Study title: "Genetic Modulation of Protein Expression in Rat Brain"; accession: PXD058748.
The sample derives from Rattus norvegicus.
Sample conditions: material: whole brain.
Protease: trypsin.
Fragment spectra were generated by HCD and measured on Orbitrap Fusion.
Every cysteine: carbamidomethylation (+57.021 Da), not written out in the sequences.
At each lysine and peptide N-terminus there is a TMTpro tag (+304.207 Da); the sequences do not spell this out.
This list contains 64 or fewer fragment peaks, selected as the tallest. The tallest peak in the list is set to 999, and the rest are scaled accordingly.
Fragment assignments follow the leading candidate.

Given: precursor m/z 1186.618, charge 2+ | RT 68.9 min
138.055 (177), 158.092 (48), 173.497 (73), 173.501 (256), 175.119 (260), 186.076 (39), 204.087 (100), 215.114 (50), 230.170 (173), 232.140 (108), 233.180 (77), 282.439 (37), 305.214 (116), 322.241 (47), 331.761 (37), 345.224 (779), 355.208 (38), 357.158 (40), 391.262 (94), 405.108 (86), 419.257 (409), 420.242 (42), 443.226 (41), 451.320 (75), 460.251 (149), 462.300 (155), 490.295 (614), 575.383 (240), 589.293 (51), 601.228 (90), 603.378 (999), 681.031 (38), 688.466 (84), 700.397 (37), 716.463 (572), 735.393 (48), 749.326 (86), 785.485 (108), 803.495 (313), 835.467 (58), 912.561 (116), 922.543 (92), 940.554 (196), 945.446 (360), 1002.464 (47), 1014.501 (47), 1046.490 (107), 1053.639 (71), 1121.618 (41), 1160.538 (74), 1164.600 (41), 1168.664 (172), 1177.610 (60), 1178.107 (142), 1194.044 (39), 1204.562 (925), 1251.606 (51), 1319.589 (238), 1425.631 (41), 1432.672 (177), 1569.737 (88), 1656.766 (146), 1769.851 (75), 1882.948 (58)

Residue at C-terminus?
Arginine (R).

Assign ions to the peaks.
  175.119 y1 +R
  232.140 y2 +G
  345.224 y3 +I
  460.251 y4 +D
  589.293 y5 +E
  749.326 y6 +C
  945.446 y8 +PV
  1046.490 y9 +T
  1204.562 y11 +GT
  1319.589 y12 +D
  1432.672 y13 +L
  1569.737 y14 +H
  1656.766 y15 +S
  1769.851 y16 +I
  1882.948 y17 +L
  419.257 b1 +N
  490.295 b2 +A
  603.378 b3 +L
  716.463 b4 +I
  803.495 b5 +S
  940.554 b6 +H
  1053.639 b7 +L
  1168.664 b8 +D
  1014.501 b16++
  158.092 y1-NH3
  215.114 y2-NH3
  443.226 y4-NH3
  785.485 b5-H2O
  922.543 b6-H2O
  391.262 a1
  462.300 a2
  575.383 a3
  688.466 a4
  912.561 a6
  1177.610 parent-H2O++
  1178.107 parent-NH3++
  357.158 int. PVC
  405.108 int. CED
  601.228 int. PVCED
  305.214 intact tag

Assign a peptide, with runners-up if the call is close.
{"NALISHLDGTTPVCEDIGR": "99%"}

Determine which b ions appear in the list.
b1, b2, b3, b4, b5, b6, b7, b8 and b16.